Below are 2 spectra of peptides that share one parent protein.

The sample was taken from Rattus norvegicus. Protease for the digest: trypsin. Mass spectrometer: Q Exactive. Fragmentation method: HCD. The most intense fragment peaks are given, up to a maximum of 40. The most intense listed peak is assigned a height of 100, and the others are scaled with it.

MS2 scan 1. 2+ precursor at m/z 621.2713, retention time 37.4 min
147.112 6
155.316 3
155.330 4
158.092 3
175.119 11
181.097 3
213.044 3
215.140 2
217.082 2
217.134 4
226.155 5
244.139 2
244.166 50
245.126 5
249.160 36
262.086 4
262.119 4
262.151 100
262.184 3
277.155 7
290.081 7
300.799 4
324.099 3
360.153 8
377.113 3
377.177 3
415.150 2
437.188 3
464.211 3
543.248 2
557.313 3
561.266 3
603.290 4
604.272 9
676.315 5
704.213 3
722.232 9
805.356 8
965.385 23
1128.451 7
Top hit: LYC[Carbamidomethyl]ESETDPK (confidence 99%)
Identified fragments: {"147.112": "y1 +K", "244.166": "y2 +P", "676.315": "y6", "805.356": "y7 +E", "965.385": "y8 +C[Carbamidomethyl]", "1128.451": "y9 +Y", "277.155": "b2 +LY", "437.188": "b3 +C[Carbamidomethyl]", "226.155": "y2-18", "249.160": "a2", "377.113": "internal C[Carbamidomethyl]ES"}

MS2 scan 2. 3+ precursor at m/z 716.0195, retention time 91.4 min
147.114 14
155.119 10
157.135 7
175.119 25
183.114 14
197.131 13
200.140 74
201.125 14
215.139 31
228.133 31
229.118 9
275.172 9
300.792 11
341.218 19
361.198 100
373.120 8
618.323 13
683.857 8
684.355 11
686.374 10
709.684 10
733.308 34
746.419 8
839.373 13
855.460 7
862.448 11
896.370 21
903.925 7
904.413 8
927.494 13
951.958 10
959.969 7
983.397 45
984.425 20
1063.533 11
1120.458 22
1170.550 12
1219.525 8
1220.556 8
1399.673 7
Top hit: NLLKEESIVHSYPC[Carbamidomethyl]DWR (confidence 99%)
Identified fragments: {"175.119": "y1 +R", "361.198": "y2 +W", "733.308": "y5 +PC[Carbamidomethyl]D", "896.370": "y6 +Y", "983.397": "y7 +S", "1120.458": "y8 +H", "1219.525": "y9 +V", "839.373": "y13^2", "959.969": "y15^2 +LK", "228.133": "b2 +NL", "341.218": "b3 +L", "200.140": "a2", "183.114": "internal SI-18", "201.125": "internal SI", "373.120": "internal PC[Carbamidomethyl]D"}

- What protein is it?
  Isoleucine--tRNA ligase, mitochondrial (Iars2, A0A0G2K261).

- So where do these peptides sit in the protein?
  NLLKEESIVHSYPCDWR (452-468), LYCESETDPK (806-815).

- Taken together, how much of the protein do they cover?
  Residue count: 27 covered of 986 total (3%).